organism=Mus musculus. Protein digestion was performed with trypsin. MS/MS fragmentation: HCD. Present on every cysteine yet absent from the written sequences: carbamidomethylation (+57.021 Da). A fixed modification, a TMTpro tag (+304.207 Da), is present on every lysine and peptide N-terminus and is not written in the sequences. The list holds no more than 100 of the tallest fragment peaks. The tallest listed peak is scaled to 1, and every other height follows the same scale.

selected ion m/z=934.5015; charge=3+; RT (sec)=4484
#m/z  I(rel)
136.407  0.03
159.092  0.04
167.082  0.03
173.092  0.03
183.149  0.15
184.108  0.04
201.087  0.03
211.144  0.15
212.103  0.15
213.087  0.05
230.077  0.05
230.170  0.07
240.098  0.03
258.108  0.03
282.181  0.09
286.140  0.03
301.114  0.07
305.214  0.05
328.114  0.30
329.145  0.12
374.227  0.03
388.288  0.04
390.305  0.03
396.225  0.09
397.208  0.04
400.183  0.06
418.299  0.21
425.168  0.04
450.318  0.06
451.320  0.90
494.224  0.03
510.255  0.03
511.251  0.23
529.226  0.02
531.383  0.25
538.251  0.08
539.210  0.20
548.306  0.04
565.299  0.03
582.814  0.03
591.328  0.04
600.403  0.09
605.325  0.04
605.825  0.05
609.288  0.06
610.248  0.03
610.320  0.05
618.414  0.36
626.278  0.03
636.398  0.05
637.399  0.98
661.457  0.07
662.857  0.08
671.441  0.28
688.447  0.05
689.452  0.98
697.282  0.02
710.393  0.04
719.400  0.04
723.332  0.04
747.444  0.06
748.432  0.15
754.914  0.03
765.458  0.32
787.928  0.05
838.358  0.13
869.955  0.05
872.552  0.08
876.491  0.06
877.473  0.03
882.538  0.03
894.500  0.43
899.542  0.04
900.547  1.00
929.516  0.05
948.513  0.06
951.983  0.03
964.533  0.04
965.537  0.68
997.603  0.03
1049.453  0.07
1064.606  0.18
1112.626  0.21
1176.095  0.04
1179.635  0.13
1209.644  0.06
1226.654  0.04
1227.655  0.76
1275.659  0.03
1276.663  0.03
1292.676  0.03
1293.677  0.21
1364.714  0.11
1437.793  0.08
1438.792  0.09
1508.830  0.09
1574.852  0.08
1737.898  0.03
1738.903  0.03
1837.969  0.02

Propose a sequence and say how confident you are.
- LLSAPNPDDPLANDVAEQWK	very high, 99%

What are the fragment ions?
immonium W at 159.092; int(AE-CO) at 173.092; int(PL-CO) at 183.149; int(PN-CO) at 184.108; int(AE) at 201.087; int(PL) at 211.144; int(PN) at 212.103; int(PD) at 213.087; int(ND) at 230.077; int(EQ-H2O) at 240.098; int(EQ) at 258.108; int(PLA) at 282.181; int(DVA) at 286.140; int(AND) at 301.114; tag ion at 305.214; int(PDD) at 328.114; int(NDV) at 329.145; a1 at 390.305; int(PLAN) at 396.225; int(DPLA) at 397.208; int(ANDV) at 400.183; b1 at 418.299; int(PDDP) at 425.168; y1 at 451.320; int(PLAND) at 511.251; b2 at 531.383; int(PDDPL) at 538.251; int(PNPDD) at 539.210; b3-H2O at 600.403; int(PDDPLA) at 609.288; int(PLANDV) at 610.320; b3 at 618.414; y2 at 637.399; a4 at 661.457; b4-H2O at 671.441; b4 at 689.452; y3-H2O at 747.444; y3-NH3 at 748.432; y3 at 765.458; y11²⁺ at 787.928; a6 at 872.552; y4-H2O at 876.491; y4-NH3 at 877.473; b6-H2O at 882.538; y4 at 894.500; b6 at 900.547; y5-NH3 at 948.513; y5 at 965.537; b7 at 997.603; y6 at 1064.606; b8 at 1112.626; y7 at 1179.635; b9-H2O at 1209.644; b9 at 1227.655; y8-H2O at 1275.659; y8-H2O+i at 1276.663; y8 at 1293.677; y9 at 1364.714; b11 at 1437.793; b11+i at 1438.792; b12 at 1508.830; y11 at 1574.852; b14 at 1737.898; b14+i at 1738.903

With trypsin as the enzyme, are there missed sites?
The peptide contains none.

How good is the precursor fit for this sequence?
Taking 934.5037 as the calculated m/z, the error equals -2.3 ppm.

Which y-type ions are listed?
y1, y2, y3, y4, y5, y6, y7, y8, y9 and y11.